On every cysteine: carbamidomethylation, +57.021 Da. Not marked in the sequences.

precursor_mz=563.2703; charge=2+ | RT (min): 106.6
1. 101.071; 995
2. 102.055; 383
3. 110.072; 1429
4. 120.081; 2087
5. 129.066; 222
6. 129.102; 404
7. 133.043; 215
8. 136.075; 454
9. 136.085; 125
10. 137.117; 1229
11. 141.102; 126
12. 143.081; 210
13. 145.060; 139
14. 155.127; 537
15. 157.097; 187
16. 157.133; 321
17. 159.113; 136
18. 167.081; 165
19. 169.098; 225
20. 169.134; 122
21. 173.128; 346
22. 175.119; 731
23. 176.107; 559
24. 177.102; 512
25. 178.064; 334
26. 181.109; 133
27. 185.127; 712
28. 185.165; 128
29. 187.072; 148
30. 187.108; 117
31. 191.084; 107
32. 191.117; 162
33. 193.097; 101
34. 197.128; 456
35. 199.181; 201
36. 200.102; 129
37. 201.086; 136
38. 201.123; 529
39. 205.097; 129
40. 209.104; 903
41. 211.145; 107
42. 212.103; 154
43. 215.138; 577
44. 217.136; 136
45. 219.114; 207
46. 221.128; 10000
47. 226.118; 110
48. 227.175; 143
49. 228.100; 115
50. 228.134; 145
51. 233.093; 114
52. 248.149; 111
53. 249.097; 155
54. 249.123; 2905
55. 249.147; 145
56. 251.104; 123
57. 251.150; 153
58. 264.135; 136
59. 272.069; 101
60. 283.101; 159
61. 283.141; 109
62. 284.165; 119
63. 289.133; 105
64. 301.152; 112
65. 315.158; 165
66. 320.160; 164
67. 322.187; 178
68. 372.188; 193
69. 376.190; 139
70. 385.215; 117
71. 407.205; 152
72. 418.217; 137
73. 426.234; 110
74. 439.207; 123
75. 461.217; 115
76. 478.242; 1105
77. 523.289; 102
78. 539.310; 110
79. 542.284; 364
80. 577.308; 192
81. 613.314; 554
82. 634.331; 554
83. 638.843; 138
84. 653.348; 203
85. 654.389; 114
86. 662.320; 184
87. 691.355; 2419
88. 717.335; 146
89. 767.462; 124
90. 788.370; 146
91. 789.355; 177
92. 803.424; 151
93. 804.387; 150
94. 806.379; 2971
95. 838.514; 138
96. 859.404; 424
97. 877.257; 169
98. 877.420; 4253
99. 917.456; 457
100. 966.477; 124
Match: TFAN(deam)GGVATMR
Confidence: 0.99
Elemental formula: C47H76N14O16S; Monoisotopic mass: 1124.5284 Da; Error: -2.1 ppm; Neutral mass: 1124.526 Da; Order taken from the database: T1-F2, T9-M10
Peaks accounted for:
| m/z | ion |
|---|---|
| 221.128 | a2+ |
| 877.420 | y9+ |
| 806.379 | y8+ |
| 249.123 | b2+ |
| 691.355 | y7+ |
| 120.081 | Imm-F |
| 478.242 | y4+ |
| 175.119 | y1+ |
| 634.331 | y6+ |
| 859.404 | y9-H2O+ |
| 129.102 | internal GV-CO |
| 219.114 | internal FA |
| 577.308 | y5+ |
| 157.097 | internal GV |
| 789.355 | y8-NH3+ |
| 320.160 | b3+ |
| 191.117 | internal FA-CO |
| 407.205 | y3+ |
| 187.072 | internal AN(deam) |
| 788.370 | y8-H2O+ |
| 228.134 | internal GVA |
| 439.207 | y9++ |
| 461.217 | y4-NH3+ |
| 233.093 | internal TM |
| 289.133 | y2-NH3+ |

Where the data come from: In terms of species, the sample is from Homo sapiens. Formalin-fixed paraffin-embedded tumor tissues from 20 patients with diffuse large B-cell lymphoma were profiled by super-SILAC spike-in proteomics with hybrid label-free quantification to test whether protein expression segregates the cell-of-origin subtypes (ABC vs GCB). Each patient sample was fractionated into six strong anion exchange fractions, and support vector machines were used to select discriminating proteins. Sample details: material: formalin-fixed paraffin-embedded tumor tissue; clinical group: diffuse large B-cell lymphoma; mixed: patient tumor and super-SILAC cell line standard; extract: tryptic peptides, strong anion exchange fractionation. Fragmentation was done with HCD.